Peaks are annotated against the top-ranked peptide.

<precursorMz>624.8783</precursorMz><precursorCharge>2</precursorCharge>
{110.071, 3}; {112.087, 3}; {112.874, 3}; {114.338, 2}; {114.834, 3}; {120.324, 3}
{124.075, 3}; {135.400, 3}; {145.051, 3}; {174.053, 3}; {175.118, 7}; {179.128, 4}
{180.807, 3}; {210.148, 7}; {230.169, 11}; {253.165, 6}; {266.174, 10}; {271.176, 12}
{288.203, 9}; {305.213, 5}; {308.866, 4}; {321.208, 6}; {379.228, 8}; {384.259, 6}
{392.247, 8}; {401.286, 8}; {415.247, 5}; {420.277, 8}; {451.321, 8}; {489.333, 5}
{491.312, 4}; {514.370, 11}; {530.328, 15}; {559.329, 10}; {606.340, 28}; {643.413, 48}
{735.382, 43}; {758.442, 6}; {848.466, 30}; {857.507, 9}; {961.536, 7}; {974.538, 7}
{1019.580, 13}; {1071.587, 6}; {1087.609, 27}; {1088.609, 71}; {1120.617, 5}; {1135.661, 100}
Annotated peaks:
ion	m/z
y2 +RL	288.203
y3 +I	401.286
y4 +I	514.370
y5 +E	643.413
y6 +D	758.442
y7 +V	857.507
b1 +[TMTpro]-S	392.247
b2 +V	491.312
b3 +D	606.340
b4 +E	735.382
b5 +I	848.466
b7²⁺ +IR	559.329
y2-NH3	271.176
y3-NH3	384.259
imm(R-NH3)	112.087
whole tag	305.213
Putative peptide: [TMTpro]-SVDEIIRL
Match confidence: 99%
Chemical formula: C49[13C]7H98N12[15N]2O17; Calculated monoisotopic mass: 1247.7410 Da; Error: +0.8 ppm; Intensity explained: 40%; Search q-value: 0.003; Protein's organism: Mus musculus; Neutral mass: 1247.742 Da; Order not shown by the fragments: none

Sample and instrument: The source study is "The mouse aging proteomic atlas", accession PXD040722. Source species: Mus musculus. The sample: strain: C57BL/6J; genotype: wild type; mixed in run: ages 6, 15, 24 and 30 months. The sample was digested using trypsin. Instrument = Orbitrap Fusion Lumos.